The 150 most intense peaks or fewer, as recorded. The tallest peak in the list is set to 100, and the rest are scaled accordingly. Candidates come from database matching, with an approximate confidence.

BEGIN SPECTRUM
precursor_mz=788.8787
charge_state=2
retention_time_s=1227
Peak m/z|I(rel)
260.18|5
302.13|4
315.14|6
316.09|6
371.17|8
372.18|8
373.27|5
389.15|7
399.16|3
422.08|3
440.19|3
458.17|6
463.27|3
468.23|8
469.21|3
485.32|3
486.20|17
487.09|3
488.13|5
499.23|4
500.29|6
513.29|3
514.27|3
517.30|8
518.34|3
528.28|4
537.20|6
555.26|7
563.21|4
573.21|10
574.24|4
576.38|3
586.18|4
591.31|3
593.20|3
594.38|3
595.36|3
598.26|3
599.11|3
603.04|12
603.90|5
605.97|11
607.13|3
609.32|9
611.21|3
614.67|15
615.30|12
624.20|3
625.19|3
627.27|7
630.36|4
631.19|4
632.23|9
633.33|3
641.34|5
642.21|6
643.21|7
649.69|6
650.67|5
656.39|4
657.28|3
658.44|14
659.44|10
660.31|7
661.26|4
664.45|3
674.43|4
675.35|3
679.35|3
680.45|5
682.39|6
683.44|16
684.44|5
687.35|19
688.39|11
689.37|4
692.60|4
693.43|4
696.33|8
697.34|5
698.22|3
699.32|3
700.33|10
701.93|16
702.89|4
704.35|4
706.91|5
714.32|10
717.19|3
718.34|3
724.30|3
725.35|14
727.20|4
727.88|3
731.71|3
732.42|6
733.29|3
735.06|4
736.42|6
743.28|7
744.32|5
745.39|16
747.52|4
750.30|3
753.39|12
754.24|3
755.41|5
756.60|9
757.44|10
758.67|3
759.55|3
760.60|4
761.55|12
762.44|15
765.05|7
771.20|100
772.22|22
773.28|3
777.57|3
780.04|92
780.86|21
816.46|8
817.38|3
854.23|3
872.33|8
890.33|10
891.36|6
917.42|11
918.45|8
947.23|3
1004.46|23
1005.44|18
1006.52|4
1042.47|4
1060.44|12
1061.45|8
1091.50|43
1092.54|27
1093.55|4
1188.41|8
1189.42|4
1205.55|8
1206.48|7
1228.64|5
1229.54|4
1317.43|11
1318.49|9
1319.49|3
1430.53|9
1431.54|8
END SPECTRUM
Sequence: SSSSHSSTEGLQELK, probability 0.99
Precursor error: +3.3 ppm
Explained intensity: 46%
Bond coverage: 14 of 14
Precursor neutral mass: 1575.743 Da
Specificity: one end was not made by the enzyme
Residues the ladder does not order: none
Fragment matches:
y2+	260.18
y3+	389.15
y4+	517.30
y5+	630.36
y6+	687.35
y7+	816.46
y8+	917.42
y9+	1004.46
y10+	1091.50
y11+	1228.64
y11++	614.67
y12++	658.44
y13++	701.93
y14++	745.39
b5+	486.20
b6+	573.21
b9+	890.33
b10+	947.23
b11+	1060.44
b12+	1188.41
b13+	1317.43
b14+	1430.53
y3-H2O+	371.17
y3-NH3+	372.18
y4-H2O+	499.23
b5-H2O+	468.23
b6-H2O+	555.26
b7-H2O+	642.21
b8-H2O+	743.28
b9-H2O+	872.33
b11-H2O+	1042.47
a5+	458.17
a7+	632.23
precursor-H2O++	780.04
b5-H2O+ 13C	469.21
b5+ 13C	487.09
y4+ 13C	518.34
b6+ 13C	574.24
y6+ 13C	688.39
y7+ 13C	817.38
b9+ 13C	891.36
y8+ 13C	918.45
y9+ 13C	1005.44
b11+ 13C	1061.45
y10+ 13C	1092.54
b12+ 13C	1189.42
y11+ 13C	1229.54
b13+ 13C	1318.49
b14+ 13C	1431.54

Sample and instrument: Recorded for this sample: run type: standard; material: synthetic tryptic peptide pool. Instrument = Orbitrap Fusion ETD; fragmentation = CID. Expect fragment mass errors of up to 0.5 m/z. Material: synthetic peptides.